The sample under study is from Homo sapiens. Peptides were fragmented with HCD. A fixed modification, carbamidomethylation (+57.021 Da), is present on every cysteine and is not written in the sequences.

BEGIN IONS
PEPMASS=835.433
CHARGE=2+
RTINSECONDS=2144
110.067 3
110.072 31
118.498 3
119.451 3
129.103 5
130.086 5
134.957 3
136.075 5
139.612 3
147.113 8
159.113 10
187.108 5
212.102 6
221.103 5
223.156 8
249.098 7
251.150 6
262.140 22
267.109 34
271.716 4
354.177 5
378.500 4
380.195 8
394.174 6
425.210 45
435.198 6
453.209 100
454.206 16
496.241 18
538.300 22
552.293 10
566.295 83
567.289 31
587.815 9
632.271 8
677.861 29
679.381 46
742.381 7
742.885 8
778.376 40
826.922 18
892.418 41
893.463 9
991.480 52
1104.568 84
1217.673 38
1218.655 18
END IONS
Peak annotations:
m/z 147.113: y1 +K
m/z 262.140: y2 +D
m/z 425.210: y3 +Y
m/z 496.241: y4 +A
m/z 778.376: y7 +PNA
m/z 892.418: y8 +N
m/z 991.480: y9 +V
m/z 1104.568: y10 +I
m/z 677.861: y12²⁺ +HI
m/z 742.381: y13²⁺ +E
m/z 187.108: b2 +SV
m/z 453.209: b4 +EH
m/z 566.295: b5 +I
m/z 679.381: b6 +I
m/z 552.293: b10²⁺
m/z 587.815: b11²⁺ +A
m/z 129.103: y1-H2O
m/z 130.086: y1-NH3
m/z 435.198: b4-H2O
m/z 159.113: a2
m/z 538.300: a5
m/z 826.922: precursor-NH3²⁺
m/z 212.102: int(NP)
m/z 223.156: int(HI-CO)
m/z 249.098: int(EH-H2O)
m/z 251.150: int(HI)
m/z 267.109: int(EH)
m/z 354.177: int(PNAA)
m/z 380.195: int(EHI)
m/z 632.271: int(PNAAYD)
m/z 110.072: imm. H
m/z 136.075: imm. Y
m/z 742.885: y13²⁺ iso1
Assignment: SVEHIIVNPNAAYDK [high]
Mods: none
Chemical formula: C74H116N20O24
Monoisotopic mass: 1668.8471 Da
From protein: Dynactin subunit 2 (DCTN2, Q13561)
Location: 42-56
Measured neutral mass: 1668.851 Da
Order taken from the database: S1-V2, P9-N10